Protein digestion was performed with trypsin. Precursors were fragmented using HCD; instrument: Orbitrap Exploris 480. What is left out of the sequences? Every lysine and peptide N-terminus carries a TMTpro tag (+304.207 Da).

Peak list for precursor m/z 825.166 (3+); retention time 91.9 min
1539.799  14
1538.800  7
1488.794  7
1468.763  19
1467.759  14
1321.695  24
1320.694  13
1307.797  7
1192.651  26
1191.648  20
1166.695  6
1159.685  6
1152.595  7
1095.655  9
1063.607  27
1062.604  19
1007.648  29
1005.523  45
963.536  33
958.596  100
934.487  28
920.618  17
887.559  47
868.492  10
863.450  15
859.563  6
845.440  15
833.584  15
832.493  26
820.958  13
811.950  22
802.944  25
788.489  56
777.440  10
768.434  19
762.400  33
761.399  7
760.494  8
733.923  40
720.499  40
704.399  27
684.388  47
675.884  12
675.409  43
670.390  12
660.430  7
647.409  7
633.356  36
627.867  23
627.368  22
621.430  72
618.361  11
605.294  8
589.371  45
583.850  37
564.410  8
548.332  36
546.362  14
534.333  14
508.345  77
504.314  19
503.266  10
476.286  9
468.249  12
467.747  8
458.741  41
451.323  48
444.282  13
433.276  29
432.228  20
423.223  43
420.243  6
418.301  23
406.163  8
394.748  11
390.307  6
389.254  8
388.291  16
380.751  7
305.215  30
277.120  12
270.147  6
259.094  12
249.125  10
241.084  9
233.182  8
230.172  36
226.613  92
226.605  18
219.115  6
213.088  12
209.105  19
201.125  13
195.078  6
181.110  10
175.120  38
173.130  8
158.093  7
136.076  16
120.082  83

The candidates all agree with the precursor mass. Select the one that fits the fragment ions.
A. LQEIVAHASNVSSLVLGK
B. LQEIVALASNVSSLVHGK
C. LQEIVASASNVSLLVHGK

The answer is LQEIVAHASNVSSLVLGK, option A. Matched b and y ion counts: 23 for A, 8 for B and 8 for C.

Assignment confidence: 99%
Annotation: b6 = 958.596, y2 = 508.345, y3 = 621.430, b4 = 788.489, y1 = 451.323, b5 = 887.559, b10 2+ = 684.388, b3 = 675.409, y4 = 720.499, b11 2+ = 733.923, b8 2+ = 583.850, b7 2+ = 548.332, cleaved tag = 305.215, y7 = 1007.648, b9 2+ 13C = 627.867, b1 = 418.301, b9 2+ = 627.368, b13-H2O 2+ = 811.950, int(AH) = 209.105, b12-H2O 2+ = 768.434, y6 = 920.618, y5 = 833.584, b2 = 546.362, b13 2+ = 820.958, int(SL) = 201.125, b9-H2O 2+ = 618.361, int(AH-CO) = 181.110, b12 2+ = 777.440, b14-H2O 2+ = 868.492, b7 = 1095.655, a4 = 760.494, int(SL-CO) = 173.130, y10 = 1307.797, a3 = 647.409, a5 = 859.563, a1 = 390.307, b8 = 1166.695